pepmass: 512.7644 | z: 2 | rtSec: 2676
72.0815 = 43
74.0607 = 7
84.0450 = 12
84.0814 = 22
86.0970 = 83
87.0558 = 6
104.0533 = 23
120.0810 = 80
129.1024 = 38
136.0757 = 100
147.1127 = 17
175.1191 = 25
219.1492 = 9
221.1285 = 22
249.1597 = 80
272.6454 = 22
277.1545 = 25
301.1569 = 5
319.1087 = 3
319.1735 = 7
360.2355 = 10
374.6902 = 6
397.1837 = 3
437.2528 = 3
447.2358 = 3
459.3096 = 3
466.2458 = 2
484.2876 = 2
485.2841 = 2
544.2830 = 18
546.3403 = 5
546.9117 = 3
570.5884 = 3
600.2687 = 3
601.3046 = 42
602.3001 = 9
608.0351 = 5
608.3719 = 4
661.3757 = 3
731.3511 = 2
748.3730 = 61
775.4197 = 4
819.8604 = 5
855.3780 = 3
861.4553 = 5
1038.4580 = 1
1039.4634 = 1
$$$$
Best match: YLFGPQGSR
Assignment confidence: secure
Not ruled out: none
Calculated mass: 1023.5138 Da; Bonds covered: 6 of 8; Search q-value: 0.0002
Assigned peaks:
  84.0450 imm(Q-NH3)
  86.0970 imm(L/I)
  120.0810 imm(F)
  136.0757 imm(Y)
  175.1191 y1
  249.1597 a2
  272.6454 y5++
  277.1545 b2
  301.1569 y6++
  319.1735 y3
  374.6902 y7++
  544.2830 y5
  601.3046 y6
  731.3511 y7-NH3
  748.3730 y7
  861.4553 y8

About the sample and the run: The sample under study is from Mus musculus. Sample details: material: nuclear extract; extract: GFP-trap immunoprecipitate. The protease here was trypsin. The instrument in this experiment was Q Exactive HF-X; ions were fragmented by HCD.